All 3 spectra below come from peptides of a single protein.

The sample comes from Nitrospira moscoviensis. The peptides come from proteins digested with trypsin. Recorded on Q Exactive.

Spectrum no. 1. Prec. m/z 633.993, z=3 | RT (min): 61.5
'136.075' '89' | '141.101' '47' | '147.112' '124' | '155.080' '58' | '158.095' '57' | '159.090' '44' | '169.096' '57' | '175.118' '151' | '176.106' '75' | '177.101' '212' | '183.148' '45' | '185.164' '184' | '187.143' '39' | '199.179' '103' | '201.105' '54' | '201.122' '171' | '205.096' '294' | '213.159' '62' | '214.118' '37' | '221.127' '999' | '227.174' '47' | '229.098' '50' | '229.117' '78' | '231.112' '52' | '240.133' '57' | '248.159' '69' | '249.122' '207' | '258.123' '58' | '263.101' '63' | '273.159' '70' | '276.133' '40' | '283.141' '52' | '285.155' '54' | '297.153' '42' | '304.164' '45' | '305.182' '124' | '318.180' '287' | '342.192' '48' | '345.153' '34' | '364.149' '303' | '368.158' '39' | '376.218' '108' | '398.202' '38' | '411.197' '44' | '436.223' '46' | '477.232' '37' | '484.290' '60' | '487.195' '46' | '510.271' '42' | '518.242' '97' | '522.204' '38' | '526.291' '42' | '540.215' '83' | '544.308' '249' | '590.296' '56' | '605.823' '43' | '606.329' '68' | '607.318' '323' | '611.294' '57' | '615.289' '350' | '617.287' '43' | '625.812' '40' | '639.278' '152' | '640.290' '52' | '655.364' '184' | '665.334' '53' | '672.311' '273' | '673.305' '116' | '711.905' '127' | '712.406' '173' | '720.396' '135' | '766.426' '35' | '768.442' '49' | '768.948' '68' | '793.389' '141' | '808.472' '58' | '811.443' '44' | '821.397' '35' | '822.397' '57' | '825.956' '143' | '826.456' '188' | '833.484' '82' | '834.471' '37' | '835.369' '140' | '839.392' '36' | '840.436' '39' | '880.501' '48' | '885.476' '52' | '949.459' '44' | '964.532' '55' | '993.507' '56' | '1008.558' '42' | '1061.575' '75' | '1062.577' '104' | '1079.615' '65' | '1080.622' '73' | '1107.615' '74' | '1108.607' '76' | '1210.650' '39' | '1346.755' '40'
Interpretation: HGNSSGVISPMILPAYTR
Reliability: near certain, 99%
Competing matches: -
Ion assignments: immonium Y (136.075), y1-NH3 (158.095), y1 (175.118), y5^2 (304.164), b9-H2O^2 (411.197), y4 (510.271), b6-H2O (522.204), b6 (540.215), y5-NH3 (590.296), y5 (607.318), b7 (639.278), y6 (720.396), b9-H2O (821.397), y7 (833.484), b9 (839.392), y8 (964.532), y9 (1061.575)
Likely also present: TFDILVQDRPAVPAAGTK/3 at m/z 633.68, with y1 (147.112), y2 (248.159), b2 (249.122), y3 (305.182), b3 (364.149), y4 (376.218), b4 (477.232), y6 (544.308), y12 (1210.650)

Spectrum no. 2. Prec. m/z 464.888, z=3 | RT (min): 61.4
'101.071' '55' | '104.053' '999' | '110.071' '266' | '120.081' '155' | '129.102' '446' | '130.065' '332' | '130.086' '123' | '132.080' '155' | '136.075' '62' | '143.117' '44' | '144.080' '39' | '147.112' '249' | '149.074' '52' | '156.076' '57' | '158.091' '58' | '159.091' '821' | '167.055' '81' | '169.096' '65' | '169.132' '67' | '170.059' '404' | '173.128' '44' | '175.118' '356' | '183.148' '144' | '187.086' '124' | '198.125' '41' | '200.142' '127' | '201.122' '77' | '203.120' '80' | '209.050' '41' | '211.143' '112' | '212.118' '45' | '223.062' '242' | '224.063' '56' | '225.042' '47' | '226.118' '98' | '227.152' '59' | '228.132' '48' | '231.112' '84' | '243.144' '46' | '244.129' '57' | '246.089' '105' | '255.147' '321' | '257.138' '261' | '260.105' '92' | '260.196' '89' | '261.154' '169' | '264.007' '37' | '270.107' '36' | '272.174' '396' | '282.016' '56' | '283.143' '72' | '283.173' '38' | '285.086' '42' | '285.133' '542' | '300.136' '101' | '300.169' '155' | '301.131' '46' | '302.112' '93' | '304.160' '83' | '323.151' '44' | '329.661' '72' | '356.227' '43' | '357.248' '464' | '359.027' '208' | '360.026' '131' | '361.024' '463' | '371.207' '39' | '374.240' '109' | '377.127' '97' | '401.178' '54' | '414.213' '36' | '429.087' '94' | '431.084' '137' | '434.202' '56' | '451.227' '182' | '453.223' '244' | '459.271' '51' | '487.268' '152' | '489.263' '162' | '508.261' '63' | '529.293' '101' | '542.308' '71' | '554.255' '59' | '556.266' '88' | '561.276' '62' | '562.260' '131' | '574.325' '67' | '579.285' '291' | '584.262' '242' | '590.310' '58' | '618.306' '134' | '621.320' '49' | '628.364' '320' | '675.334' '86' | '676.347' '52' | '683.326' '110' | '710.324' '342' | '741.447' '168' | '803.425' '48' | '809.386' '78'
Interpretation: HFPAMVMQFER
Reliability: near certain, 99%
Competing matches: -
Ion assignments: immonium Q (101.071), immonium M (104.053), immonium H (110.071), immonium F (120.081), y1-NH3 (158.091), y1 (175.118), y3^2 (226.118), a2 (257.138), b2 (285.133), internal PAM (300.136), y2 (304.160), y3-NH3 (434.202), y3 (451.227), b4 (453.223), a5 (556.266), y4-H2O (561.276), y4-NH3 (562.260), y4 (579.285), b5 (584.262), b6 (683.326), y5 (710.324), y6 (809.386)

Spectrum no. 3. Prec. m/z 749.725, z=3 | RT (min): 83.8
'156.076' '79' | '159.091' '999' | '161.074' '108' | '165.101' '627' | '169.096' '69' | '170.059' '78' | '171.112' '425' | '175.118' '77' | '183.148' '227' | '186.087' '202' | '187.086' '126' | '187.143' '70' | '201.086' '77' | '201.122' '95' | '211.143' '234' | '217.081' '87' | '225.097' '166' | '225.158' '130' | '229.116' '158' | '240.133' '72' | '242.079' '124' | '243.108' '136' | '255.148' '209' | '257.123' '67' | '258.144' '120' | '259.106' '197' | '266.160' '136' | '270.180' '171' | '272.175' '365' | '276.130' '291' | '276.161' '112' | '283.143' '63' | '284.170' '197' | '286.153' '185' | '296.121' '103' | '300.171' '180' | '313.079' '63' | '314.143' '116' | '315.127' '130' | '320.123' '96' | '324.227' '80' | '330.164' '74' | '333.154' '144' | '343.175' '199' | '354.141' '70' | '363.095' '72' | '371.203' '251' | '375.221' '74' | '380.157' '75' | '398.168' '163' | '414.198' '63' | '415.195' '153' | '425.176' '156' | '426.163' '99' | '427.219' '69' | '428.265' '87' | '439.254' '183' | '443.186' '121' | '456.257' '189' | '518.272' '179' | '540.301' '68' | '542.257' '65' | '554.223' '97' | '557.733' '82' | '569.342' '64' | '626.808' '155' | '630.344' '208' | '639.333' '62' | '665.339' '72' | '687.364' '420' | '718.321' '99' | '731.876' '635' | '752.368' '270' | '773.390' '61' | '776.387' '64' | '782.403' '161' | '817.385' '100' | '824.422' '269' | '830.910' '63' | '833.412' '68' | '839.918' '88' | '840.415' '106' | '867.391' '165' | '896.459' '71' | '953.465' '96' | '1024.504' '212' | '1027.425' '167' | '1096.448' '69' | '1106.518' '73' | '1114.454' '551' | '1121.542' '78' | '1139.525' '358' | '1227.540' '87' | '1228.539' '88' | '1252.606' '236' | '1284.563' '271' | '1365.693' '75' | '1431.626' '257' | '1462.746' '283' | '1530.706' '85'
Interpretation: IGVWLDTPLLDAEHGPGTVEK
Reliability: near certain, 99%
Competing matches: -
Ion assignments: immonium W (159.091), b2 (171.112), y2-H2O (258.144), b3 (270.180), internal PLL (324.227), internal LDT (330.164), internal GVW (343.175), y3 (375.221), internal WLD (415.195), internal LDTP (427.219), a4 (428.265), internal PLLD (439.254), b4 (456.257), b5 (569.342), y12^2 (626.808), y6 (630.344), internal PLLDAE (639.333), y7 (687.364), y14^2 (731.876), y15-H2O^2 (773.390), y15^2 (782.403), y8 (824.422), y16-H2O^2 (830.910), y16^2 (839.918), y16^2 13C (840.415), y17^2 (896.459), y9 (953.465), y10 (1024.504), y11 (1139.525), y12 (1252.606), y13 (1365.693), y14 (1462.746)
Likely also present: FQGANAEVFGISC[Carbamidomethyl]DSFFSHK/3 at m/z 750.01, with y2 (284.170), b3 (333.154), y3 (371.203), y4 (518.272), y5 (665.339), y6 (752.368), b8 (817.385), y7 (867.391), y8 (1027.425), y9 (1114.454), y10 (1227.540), y11 (1284.563), y12 (1431.626), y13 (1530.706)

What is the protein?
Succinate dehydrogenase/fumarate reductase, flavoprotein subunit (sdhA or nadB, A0A0K2G833).

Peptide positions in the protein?
IGVWLDTPLLDAEHGPGTVEK (378-398), HFPAMVMQFER (399-409), HGNSSGVISPMILPAYTR (507-524).

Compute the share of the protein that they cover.
That is 50 of 527 residues, so 9%.